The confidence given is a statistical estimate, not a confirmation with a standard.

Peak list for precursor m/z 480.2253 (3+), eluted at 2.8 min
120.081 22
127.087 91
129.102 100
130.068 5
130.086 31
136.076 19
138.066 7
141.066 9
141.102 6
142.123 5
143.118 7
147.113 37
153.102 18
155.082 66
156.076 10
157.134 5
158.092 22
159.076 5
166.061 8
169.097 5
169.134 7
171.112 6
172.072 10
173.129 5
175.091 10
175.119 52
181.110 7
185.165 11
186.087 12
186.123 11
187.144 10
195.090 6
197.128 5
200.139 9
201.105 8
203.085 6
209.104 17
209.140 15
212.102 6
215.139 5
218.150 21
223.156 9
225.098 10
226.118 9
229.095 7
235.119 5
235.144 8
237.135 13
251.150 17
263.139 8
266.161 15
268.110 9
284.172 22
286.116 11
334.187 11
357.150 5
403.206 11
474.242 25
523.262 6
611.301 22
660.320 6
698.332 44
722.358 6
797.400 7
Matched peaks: 127.087: a2, 155.082: b2, 175.119: y1, 698.332: y6, 474.242: y4, 611.301: y5, 158.092: y1-NH3, 286.116: int(GNN), 403.206: y3, 268.110: b3-H2O, 797.400: y7, 357.150: int(AGNN)
Peptide matches:
1. GPMAGNNVSHANNR (99%)
Modified residues: none
Precursor error: +0.6 ppm
Cleavages seen: 7 of 13
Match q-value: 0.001
Protein match: Large ribosomal subunit protein bL28 (rpmB, A0A5S4ES78)
Location: 45-58
Residues the ladder does not order: G1-P2, M3-N7

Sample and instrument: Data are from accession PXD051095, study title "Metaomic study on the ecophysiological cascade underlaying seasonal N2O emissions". Proteins were subjected to digestion with trypsin. Tandem mass spectra were obtained on Q Exactive Plus by means of HCD fragmentation.